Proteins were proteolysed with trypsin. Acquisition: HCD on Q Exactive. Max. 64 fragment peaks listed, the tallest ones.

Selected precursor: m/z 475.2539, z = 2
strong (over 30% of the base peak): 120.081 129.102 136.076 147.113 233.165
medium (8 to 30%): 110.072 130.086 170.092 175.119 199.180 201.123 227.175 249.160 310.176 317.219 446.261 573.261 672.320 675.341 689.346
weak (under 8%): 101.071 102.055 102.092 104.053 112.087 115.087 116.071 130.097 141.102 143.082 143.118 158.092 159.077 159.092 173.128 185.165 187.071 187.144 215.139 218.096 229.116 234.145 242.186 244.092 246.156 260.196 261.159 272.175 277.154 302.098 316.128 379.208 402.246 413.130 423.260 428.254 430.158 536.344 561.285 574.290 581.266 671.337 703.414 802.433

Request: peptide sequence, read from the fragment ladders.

The precursor is at m/z 475.2539, its charge is 2+, and its neutral mass is 948.493 Da.

The y series goes from the C-terminus, and its starting value is water plus a proton (19.018):
y1 147.113: +128.095 = K
y2 260.196: +113.083 = L/I
y3 317.219: +57.023 = G
y4 446.261: +129.042 = E
y5 561.285: +115.024 = D
y6 689.346: +128.061 = Q
y7 802.433: +113.087 = L/I
MH+ minus the last y ion: 147.07 = F

The matched peptide is FLQDEGIK, calculated mass 948.492 Da. Caveat: nothing in these steps tells L from I.

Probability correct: 0.99
Labelled peaks:
101.071,immonium Q
102.055,immonium E
120.081,immonium F
129.102,y1-H2O
130.086,y1-NH3
147.113,y1
233.165,a2
242.186,y2-H2O
260.196,y2
261.159,b2
302.098,internal DEG
317.219,y3
428.254,y4-H2O
430.158,internal QDEG
446.261,y4
561.285,y5
671.337,y6-H2O
672.320,y6-NH3
689.346,y6
802.433,y7